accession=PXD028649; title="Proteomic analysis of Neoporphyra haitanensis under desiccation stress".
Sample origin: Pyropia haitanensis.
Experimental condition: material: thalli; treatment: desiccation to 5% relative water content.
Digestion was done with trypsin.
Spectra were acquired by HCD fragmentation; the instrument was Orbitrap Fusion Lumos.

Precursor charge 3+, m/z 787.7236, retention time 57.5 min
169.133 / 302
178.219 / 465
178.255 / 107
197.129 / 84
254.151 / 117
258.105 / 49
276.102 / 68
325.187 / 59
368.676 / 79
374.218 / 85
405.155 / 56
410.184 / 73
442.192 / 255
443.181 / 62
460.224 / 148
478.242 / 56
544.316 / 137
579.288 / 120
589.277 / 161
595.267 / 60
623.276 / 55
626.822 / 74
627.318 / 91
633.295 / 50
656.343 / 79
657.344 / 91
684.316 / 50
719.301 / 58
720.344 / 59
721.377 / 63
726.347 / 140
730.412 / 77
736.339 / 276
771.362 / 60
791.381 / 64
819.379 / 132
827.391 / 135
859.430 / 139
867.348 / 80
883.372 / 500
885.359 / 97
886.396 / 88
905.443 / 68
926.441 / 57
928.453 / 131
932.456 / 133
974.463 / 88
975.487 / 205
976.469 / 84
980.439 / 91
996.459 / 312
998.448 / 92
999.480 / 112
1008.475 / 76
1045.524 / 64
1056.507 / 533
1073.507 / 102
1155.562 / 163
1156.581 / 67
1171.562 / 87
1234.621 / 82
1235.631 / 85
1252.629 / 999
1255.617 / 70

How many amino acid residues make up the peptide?
The peptide is 21 residues long.

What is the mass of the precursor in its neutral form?
Taking the proton mass 1.00728 off the m/z and then multiplying by 3 gives 2360.149 Da.

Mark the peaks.
478.242 y4; 579.288 y5; 726.347 y6; 827.391 y7; 928.453 y8; 999.480 y9; 1056.507 y10; 1155.562 y11; 1252.629 y12; 626.822 y12^2+; 460.224 b4; 736.339 b6; 883.372 b7; 996.459 b8; 1234.621 y12-H2O; 719.301 b6-NH3; 819.379 b7-CH4SO; 932.456 b8-CH4SO; 169.133 PV-CO internal; 197.129 PV internal; 254.151 PVG internal; 276.102 M[Oxidation]Q internal; 325.187 PVGA internal; 627.318 y12^2+ isotope; 1235.631 y12-H2O isotope

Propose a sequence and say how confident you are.
LAM[Oxidation]QEFM[Oxidation]ILPVGATTFTEAMK (99%)

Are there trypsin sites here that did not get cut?
No, none.